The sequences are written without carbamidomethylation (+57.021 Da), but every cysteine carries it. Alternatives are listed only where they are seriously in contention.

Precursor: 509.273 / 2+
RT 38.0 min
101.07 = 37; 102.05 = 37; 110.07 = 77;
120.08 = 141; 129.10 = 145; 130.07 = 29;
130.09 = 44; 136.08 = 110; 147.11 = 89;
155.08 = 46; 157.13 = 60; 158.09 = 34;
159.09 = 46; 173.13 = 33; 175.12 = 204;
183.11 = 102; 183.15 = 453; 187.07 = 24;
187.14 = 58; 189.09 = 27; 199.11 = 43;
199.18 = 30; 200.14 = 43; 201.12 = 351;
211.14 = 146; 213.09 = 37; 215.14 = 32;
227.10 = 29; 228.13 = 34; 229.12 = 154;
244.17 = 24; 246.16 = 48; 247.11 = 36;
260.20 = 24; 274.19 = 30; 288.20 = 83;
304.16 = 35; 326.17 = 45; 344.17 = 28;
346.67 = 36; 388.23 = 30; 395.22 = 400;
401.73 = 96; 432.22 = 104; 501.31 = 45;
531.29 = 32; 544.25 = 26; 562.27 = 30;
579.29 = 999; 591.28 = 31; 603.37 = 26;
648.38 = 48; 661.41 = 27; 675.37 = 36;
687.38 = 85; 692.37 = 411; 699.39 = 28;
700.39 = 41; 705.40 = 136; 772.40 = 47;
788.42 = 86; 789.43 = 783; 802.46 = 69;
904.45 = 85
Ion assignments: 101.07 imm Q | 102.05 imm E | 120.08 imm F | 158.09 y1-NH3 | 175.12 y1 | 183.15 int. PI-CO | 201.12 a2 | 211.14 int. PI | 213.09 int. DP | 229.12 b2 | 304.16 y2 | 326.17 b3 | 395.22 y6²⁺ | 432.22 y3 | 562.27 y4-NH3 | 579.29 y4 | 692.37 y5 | 772.40 y6-NH3 | 789.43 y6 | 904.45 y7
Sequences that fit:
1. IDPIFQER: firm
Elemental formula: C46H72N12O14
Cleavages seen: 7 of 7
Order not shown by the fragments: none

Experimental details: Recorded for this sample: organism: Dichocoenia stokesii; material: coral nubbin (tissue with skeleton). The protein sample was treated with trypsin for digestion. What were the spectra measured on? Orbitrap Fusion Lumos.